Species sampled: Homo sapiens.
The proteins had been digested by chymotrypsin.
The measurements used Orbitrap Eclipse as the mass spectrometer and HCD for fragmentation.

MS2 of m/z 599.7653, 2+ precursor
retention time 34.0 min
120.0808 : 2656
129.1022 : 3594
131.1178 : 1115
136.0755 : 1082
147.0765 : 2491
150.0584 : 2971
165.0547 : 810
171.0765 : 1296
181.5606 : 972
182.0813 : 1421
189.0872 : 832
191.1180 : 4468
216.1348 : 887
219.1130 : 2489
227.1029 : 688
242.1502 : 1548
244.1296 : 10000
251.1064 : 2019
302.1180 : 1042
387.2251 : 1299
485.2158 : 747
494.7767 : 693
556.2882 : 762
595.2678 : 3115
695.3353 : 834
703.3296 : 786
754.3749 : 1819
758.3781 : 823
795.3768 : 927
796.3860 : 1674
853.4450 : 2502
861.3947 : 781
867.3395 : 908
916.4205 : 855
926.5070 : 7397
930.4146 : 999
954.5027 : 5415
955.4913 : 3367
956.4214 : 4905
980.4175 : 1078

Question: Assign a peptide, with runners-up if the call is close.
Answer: AFISHM[+15.9949]GTSTM
How sure: 0.99

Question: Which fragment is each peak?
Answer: F immonium (120.08) | y1+ (150.06) | a2+ (191.12) | b2+ (219.11) | y2+ (251.11) | int(ISHM[+15.9949]) (485.22) | b5+ (556.29) | b6+ (703.33) | b8+ (861.39) | y8+ (867.34) | y9-CH4SO+ (916.42) | b9-H2O+ (930.41) | y9+ (980.42)

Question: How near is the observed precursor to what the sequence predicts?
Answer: Since the calculated m/z is 599.7652, the error works out to +0.2 ppm.

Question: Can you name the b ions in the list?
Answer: b2, b5, b6 and b8.